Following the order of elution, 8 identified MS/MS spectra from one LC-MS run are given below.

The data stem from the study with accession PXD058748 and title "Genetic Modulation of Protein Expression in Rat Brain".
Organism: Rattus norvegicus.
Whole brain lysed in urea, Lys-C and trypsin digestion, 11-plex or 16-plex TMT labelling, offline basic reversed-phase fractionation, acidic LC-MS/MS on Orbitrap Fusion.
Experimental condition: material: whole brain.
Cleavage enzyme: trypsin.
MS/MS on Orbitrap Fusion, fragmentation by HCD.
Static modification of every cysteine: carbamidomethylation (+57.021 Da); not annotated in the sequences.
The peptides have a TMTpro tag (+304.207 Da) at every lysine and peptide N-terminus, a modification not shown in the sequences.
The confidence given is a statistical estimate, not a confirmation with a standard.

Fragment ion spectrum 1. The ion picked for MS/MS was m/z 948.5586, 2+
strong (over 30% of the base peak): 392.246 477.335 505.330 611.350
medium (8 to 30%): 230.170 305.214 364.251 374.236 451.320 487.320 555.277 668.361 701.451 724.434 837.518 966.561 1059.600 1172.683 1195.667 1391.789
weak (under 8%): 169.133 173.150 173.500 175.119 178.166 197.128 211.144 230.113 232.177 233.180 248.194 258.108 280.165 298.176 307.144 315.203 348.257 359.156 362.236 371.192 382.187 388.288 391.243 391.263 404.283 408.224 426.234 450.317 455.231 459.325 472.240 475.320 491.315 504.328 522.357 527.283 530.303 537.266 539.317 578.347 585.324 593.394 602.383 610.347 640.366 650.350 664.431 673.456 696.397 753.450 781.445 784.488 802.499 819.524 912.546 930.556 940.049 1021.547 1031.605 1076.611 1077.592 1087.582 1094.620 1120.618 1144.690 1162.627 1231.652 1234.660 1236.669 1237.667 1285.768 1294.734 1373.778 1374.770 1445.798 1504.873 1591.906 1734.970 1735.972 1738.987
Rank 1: SIPVTQELICK (near certain, 99%)
Chemical formula: C72[13C]14H148N16[15N]4O24S
Theoretical neutral mass: 1895.1047 Da
What each peak is: internal-PV-28 at 169.133 | internal-PV at 197.128 | internal-IP at 211.144 | internal-TQ at 230.113 | internal-QE at 258.108 | internal-PVT-18 at 280.165 | internal-PVT at 298.176 | whole tag at 305.214 | internal-TQE at 359.156 | a1 at 364.251 | internal-QEL at 371.192 | b1 at 392.246 | internal-PVTQ at 426.234 | y1 at 451.320 | internal-TQEL at 472.240 | a2 at 477.335 | b2-18 at 487.320 | b2 at 505.330 | internal-PVTQE at 555.277 | b3 at 602.383 | y2 at 611.350 | internal-PVTQEL at 668.361 | a4 at 673.456 | y9(2+) at 696.397 | b4 at 701.451 | y3 at 724.434 | b5-18 at 784.488 | b5 at 802.499 | y4 at 837.518 | b6-18 at 912.546 | b6 at 930.556 | parent-17(2+) at 940.049 | y5 at 966.561 | a7 at 1031.605 | b7 at 1059.600 | y6-18 at 1076.611 | y6-17 at 1077.592 | y6 at 1094.620 | a8 at 1144.690 | b8 at 1172.683 | y7 at 1195.667 | b9 at 1285.768 | y8 at 1294.734 | y9-18 at 1373.778 | y9-17 at 1374.770 | y9 at 1391.789 | b10 at 1445.798 | y10 at 1504.873

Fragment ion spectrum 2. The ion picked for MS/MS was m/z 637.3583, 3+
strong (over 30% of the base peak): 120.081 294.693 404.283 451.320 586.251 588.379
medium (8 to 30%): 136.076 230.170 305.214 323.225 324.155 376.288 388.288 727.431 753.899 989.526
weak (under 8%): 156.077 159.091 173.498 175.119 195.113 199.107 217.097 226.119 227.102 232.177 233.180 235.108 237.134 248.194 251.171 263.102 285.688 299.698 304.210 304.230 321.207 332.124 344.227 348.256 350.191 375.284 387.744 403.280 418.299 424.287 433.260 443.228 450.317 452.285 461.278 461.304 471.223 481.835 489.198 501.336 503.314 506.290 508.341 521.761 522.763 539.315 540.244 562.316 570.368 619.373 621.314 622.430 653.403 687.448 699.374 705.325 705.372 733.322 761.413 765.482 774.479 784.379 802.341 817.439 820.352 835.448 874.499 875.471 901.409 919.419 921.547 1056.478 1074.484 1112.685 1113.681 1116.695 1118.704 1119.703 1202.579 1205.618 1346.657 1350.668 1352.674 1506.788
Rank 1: VPPEFDFSVHK (near certain, 99%)
Chemical formula: C78[13C]14H138N16[15N]4O23
Theoretical neutral mass: 1909.0595 Da
What each peak is: imm(F) at 120.081 | internal-PP at 195.113 | internal-PE-28 at 199.107 | internal-FS-18 at 217.097 | internal-PE at 227.102 | internal-FS at 235.108 | internal-VH at 237.134 | internal-FD at 263.102 | y2(2+) at 294.693 | whole tag at 305.214 | internal-PPE at 324.155 | y3(2+) at 344.227 | a1 at 376.288 | y4(2+) at 387.744 | b1 at 404.283 | y1 at 451.320 | y5(2+) at 461.278 | internal-PPEF at 471.223 | internal-PEFD at 489.198 | b2 at 501.336 | y2-18 at 570.368 | internal-PPEFD at 586.251 | y2 at 588.379 | y3 at 687.448 | y9(2+) at 705.372 | b4 at 727.431 | internal-PPEFDF at 733.322 | y10(2+) at 753.899 | y4 at 774.479 | b5 at 874.499 | y5 at 921.547 | b6 at 989.526 | b8-18 at 1205.618 | y10 at 1506.788

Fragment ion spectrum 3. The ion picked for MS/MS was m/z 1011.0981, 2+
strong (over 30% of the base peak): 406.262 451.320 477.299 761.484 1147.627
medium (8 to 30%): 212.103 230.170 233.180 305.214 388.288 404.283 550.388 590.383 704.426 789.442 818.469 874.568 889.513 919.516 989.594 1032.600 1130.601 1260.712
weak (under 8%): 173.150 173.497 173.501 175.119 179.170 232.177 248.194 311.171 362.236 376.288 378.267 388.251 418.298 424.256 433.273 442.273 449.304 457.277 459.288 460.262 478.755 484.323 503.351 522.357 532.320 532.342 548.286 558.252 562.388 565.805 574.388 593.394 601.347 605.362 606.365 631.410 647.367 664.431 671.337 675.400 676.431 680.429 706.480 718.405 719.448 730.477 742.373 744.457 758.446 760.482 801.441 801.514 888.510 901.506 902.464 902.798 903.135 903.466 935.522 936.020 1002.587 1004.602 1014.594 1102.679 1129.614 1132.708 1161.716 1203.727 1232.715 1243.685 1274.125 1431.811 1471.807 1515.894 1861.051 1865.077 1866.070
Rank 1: TALNNTLDLPNVK (near certain, 99%)
Chemical formula: C77[13C]14H155N19[15N]4O27
Theoretical neutral mass: 2020.1814 Da
What each peak is: internal-PN at 212.103 | whole tag at 305.214 | internal-PNV at 311.171 | a1 at 378.267 | b1 at 406.262 | internal-LPNV at 424.256 | a2 at 449.304 | y1 at 451.320 | b2-18 at 459.288 | b2 at 477.299 | y2 at 550.388 | a3 at 562.388 | b3 at 590.383 | y3 at 664.431 | a4 at 676.431 | b4 at 704.426 | y4-17 at 744.457 | y4 at 761.484 | b5-17 at 801.441 | b5 at 818.469 | y5 at 874.568 | b6-18 at 901.506 | b6 at 919.516 | y6 at 989.594 | parent-17(2+) at 1002.587 | a7 at 1004.602 | b7-18 at 1014.594 | b7 at 1032.600 | y7 at 1102.679 | b8-18 at 1129.614 | b8-17 at 1130.601 | b8 at 1147.627 | y8 at 1203.727 | a9 at 1232.715 | b9-17 at 1243.685 | b9 at 1260.712 | y10 at 1431.811 | b11 at 1471.807

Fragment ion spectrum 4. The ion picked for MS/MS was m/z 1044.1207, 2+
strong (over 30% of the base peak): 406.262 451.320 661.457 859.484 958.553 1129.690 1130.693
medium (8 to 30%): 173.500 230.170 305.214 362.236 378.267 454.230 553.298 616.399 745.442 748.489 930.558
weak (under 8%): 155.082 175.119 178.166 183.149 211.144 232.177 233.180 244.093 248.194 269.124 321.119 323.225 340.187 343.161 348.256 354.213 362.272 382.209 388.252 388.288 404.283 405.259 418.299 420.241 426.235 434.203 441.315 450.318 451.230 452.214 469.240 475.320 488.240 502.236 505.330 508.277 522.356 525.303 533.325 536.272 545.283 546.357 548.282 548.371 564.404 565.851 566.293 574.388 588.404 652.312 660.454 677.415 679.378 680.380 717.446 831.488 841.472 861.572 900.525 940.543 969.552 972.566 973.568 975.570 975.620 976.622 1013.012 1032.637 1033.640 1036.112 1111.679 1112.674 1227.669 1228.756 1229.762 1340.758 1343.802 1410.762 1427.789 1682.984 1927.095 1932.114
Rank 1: TPLENVPGNLSPIK (near certain, 99%)
Chemical formula: C82[13C]14H161N19[15N]4O27
Theoretical neutral mass: 2086.2283 Da
What each peak is: internal-PG at 155.082 | internal-PL-28 at 183.149 | internal-PL at 211.144 | internal-EN at 244.093 | internal-PGN at 269.124 | whole tag at 305.214 | internal-PLE at 340.187 | internal-ENV at 343.161 | a1 at 378.267 | internal-PGNL at 382.209 | b1 at 406.262 | y1 at 451.320 | internal-PLEN at 454.230 | internal-PGNLS at 469.240 | a2 at 475.320 | internal-PLENV at 553.298 | y2 at 564.404 | internal-PGNLSP at 566.293 | a3 at 588.404 | b3 at 616.399 | y3 at 661.457 | a4 at 717.446 | b4 at 745.442 | y4 at 748.489 | a5 at 831.488 | b5-18 at 841.472 | b5 at 859.484 | y5 at 861.572 | a6 at 930.558 | b6-18 at 940.543 | b6 at 958.553 | y6 at 975.620 | y6 isotope at 976.622 | y7 at 1032.637 | y7 isotope at 1033.640 | y8-18 at 1111.679 | y8 at 1129.690 | y8 isotope at 1130.693 | y9 at 1228.756 | y9 isotope at 1229.762

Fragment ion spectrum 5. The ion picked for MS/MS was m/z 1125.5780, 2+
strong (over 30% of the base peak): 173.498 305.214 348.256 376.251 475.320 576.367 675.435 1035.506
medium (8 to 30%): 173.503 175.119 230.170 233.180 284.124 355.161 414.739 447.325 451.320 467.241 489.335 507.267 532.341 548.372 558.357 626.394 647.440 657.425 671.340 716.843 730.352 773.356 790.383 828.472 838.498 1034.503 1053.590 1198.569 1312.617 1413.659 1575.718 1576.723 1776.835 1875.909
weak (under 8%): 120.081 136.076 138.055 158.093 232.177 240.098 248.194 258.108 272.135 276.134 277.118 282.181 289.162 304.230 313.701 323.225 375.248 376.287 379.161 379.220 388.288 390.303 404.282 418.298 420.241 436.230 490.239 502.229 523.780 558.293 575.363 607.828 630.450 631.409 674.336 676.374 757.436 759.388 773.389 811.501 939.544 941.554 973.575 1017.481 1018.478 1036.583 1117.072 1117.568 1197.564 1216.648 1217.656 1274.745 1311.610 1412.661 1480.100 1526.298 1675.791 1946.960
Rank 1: AVTVYTNYPFPGEAFNR (near certain, 99%)
Chemical formula: C99[13C]7H153N23[15N]2O29
Theoretical neutral mass: 2249.1442 Da
What each peak is: imm(F) at 120.081 | imm(Y) at 136.076 | y1-17 at 158.093 | y1 at 175.119 | internal-GEA-18 at 240.098 | internal-GEA at 258.108 | y2-17 at 272.135 | internal-PGE at 284.124 | y2 at 289.162 | whole tag at 305.214 | a1 at 348.256 | internal-PGEA at 355.161 | b1 at 376.251 | internal-YTN at 379.161 | y3 at 436.230 | a2 at 447.325 | b2 at 475.320 | y4-17 at 490.239 | internal-PGEAF at 502.229 | y4 at 507.267 | a3 at 548.372 | b3-18 at 558.357 | b3 at 576.367 | a4 at 647.440 | b4-18 at 657.425 | b4 at 675.435 | y7-17 at 773.356 | y7 at 790.383 | b5 at 838.498 | b6 at 939.544 | y9-17 at 1017.481 | y9 at 1034.503 | y9 isotope at 1035.506 | b7 at 1053.590 | parent-17(2+) at 1117.072 | parent-17(2+) isotope at 1117.568 | y10 at 1197.564 | b8 at 1216.648 | b8 isotope at 1217.656 | y11 at 1311.610 | y12 at 1412.661 | y12 isotope at 1413.659 | y13 at 1575.718

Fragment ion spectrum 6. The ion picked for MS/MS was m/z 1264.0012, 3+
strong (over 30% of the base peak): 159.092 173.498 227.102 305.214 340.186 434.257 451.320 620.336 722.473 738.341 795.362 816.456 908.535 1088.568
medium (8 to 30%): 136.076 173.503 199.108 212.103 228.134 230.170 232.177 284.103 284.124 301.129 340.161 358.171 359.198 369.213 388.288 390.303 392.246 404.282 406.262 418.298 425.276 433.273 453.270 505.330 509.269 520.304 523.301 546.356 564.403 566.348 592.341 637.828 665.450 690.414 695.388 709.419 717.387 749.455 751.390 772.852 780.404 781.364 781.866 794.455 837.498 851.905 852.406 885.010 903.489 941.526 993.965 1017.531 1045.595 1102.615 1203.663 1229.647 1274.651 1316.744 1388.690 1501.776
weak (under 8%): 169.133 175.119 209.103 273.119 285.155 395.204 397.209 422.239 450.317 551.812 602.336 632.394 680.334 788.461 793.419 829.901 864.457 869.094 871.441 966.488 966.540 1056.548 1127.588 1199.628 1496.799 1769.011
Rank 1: EWPVSGGAWNLGAQTYPEIIITGHADGTIK (near certain, 99%)
Chemical formula: C161[13C]14H267N39[15N]4O50
Theoretical neutral mass: 3789.0023 Da
What each peak is: imm(Y) at 136.076 | imm(W) at 159.092 | internal-PE-28 at 199.108 | internal-HA at 209.103 | internal-PE at 227.102 | internal-NL at 228.134 | internal-SGGA at 273.119 | internal-NLG at 285.155 | internal-WN at 301.129 | whole tag at 305.214 | internal-PEI at 340.186 | internal-GAQT at 358.171 | a1 at 406.262 | b1 at 434.257 | y1 at 451.320 | internal-PEII at 453.270 | y7(2+) at 523.301 | y8(2+) at 551.812 | y2 at 564.403 | a2 at 592.341 | y9(2+) at 602.336 | b2 at 620.336 | y3 at 665.450 | b3 at 717.387 | y4 at 722.473 | a4 at 788.461 | b4 at 816.456 | y5 at 837.498 | y14(2+) at 885.010 | b5 at 903.489 | y6 at 908.535 | y15(2+) at 966.540 | b7 at 1017.531 | y7 at 1045.595 | b8 at 1088.568 | y8 at 1102.615 | y9 at 1203.663 | b9 at 1274.651 | y10 at 1316.744 | b10 at 1388.690 | b11 at 1501.776 | y14 at 1769.011

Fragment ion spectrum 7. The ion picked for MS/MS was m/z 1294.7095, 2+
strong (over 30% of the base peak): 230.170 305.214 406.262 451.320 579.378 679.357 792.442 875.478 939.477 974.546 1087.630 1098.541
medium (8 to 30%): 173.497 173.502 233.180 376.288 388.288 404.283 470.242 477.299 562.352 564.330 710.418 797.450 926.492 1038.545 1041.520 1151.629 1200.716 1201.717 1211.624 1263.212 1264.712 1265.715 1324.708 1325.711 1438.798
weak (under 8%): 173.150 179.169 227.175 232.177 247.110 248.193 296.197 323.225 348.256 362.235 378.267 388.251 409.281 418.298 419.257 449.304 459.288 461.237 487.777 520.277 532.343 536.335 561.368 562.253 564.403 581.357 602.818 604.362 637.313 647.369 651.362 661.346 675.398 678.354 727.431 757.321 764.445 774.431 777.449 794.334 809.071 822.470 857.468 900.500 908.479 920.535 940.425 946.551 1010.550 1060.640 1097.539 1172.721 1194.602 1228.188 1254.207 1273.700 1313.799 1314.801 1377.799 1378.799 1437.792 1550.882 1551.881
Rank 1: TASDLM(+15.99)VLLLLGDESMQK (near certain, 99%)
Chemical formula: C100[13C]14H196N22[15N]4O36S2
Theoretical neutral mass: 2587.4098 Da
What each peak is: internal-LL at 227.175 | internal-M(+15.99)V at 247.110 | whole tag at 305.214 | a1 at 378.267 | b1 at 406.262 | a2 at 449.304 | y1 at 451.320 | b2-18 at 459.288 | b2 at 477.299 | a3 at 536.335 | y2-18 at 561.368 | y2-17 at 562.352 | b3 at 564.330 | y2 at 579.378 | a4 at 651.362 | b4-18 at 661.346 | b4 at 679.357 | y3 at 710.418 | a5 at 764.445 | b5-18 at 774.431 | b5 at 792.442 | y4 at 797.450 | b6-64 at 875.478 | y5-18 at 908.479 | y5 at 926.492 | b6 at 939.477 | b7-64 at 974.546 | a7 at 1010.550 | b7 at 1038.545 | y6 at 1041.520 | b8-64 at 1087.630 | y7 at 1098.541 | b8 at 1151.629 | y8-17 at 1194.602 | b9-64 at 1200.716 | b9-64 isotope at 1201.717 | y8 at 1211.624 | b9 at 1264.712 | b9 isotope at 1265.715 | b10-64 at 1313.799 | b10-64 isotope at 1314.801 | y9 at 1324.708 | y9 isotope at 1325.711 | b10 at 1377.799 | y10 at 1437.792 | y10 isotope at 1438.798 | y11 at 1550.882 | y11 isotope at 1551.881

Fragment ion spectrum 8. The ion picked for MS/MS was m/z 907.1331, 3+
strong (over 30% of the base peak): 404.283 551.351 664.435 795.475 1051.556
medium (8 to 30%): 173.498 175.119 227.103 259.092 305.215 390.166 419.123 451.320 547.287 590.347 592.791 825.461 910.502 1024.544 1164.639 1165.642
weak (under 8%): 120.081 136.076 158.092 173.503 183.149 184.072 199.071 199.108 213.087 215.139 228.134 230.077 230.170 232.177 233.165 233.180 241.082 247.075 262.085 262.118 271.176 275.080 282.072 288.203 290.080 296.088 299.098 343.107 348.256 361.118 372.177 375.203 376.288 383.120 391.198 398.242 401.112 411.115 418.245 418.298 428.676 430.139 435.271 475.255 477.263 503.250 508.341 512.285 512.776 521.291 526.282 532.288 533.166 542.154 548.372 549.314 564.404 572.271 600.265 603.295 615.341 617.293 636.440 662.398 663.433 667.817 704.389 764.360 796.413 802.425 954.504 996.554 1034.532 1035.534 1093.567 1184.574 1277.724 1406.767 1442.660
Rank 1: VFIMDNCEELIPEYLNFIR (near certain, 99%)
Chemical formula: C118[13C]7H192N26[15N]2O35S2
Theoretical neutral mass: 2718.3722 Da
What each peak is: imm(F) at 120.081 | imm(Y) at 136.076 | y1-17 at 158.092 | y1 at 175.119 | internal-PE-28 at 199.108 | internal-PE at 227.103 | internal-LN at 228.134 | internal-DN at 230.077 | internal-EE-18 at 241.082 | internal-MD at 247.075 | internal-EE at 259.092 | internal-CE-28 at 262.085 | internal-NF at 262.118 | y2-17 at 271.176 | internal-NC at 275.080 | y2 at 288.203 | internal-CE at 290.080 | whole tag at 305.215 | internal-MDN at 361.118 | internal-EEL at 372.177 | internal-LNF at 375.203 | a1 at 376.288 | internal-PEY at 390.166 | internal-YLN at 391.198 | internal-CEE-18 at 401.112 | b1 at 404.283 | y3-17 at 418.245 | internal-CEE at 419.123 | y3 at 435.271 | internal-IPEY at 503.250 | y8(2+) at 526.282 | y4-17 at 532.288 | internal-NCEE at 533.166 | y4 at 549.314 | b2 at 551.351 | internal-PEYLN at 617.293 | a3 at 636.440 | y5 at 662.398 | b3 at 664.435 | internal-PEYLNF at 764.360 | b4 at 795.475 | y6 at 825.461 | b5 at 910.502 | y7 at 954.504 | a6 at 996.554 | b6 at 1024.544 | y8-17 at 1034.532 | y8 at 1051.556 | y9 at 1164.639 | y9 isotope at 1165.642 | b7 at 1184.574 | y10 at 1277.724 | y11 at 1406.767 | b9 at 1442.660